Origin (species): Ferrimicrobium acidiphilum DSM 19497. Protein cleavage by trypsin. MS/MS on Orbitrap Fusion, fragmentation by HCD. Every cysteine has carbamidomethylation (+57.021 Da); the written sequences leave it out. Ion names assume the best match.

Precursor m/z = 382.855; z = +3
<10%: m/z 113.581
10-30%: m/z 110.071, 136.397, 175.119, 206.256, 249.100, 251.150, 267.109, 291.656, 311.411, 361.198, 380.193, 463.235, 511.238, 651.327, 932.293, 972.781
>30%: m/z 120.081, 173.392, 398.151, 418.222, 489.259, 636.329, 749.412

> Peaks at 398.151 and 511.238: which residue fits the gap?
Difference 113.087, in line with leucine or isoleucine (L/I) (residue mass 113.084).

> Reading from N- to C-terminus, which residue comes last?
R = arginine.

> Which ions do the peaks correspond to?
489.259 y4, 418.222 y3, 636.329 y5, 120.081 F immonium, 398.151 b3, 749.412 y6, 249.100 int EH-H2O, 175.119 y1, 110.071 H immonium, 267.109 int EH, 380.193 int EHL, 361.198 y2, 511.238 b4, 251.150 int HL

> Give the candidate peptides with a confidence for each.
MEHLFAGWR, 0.99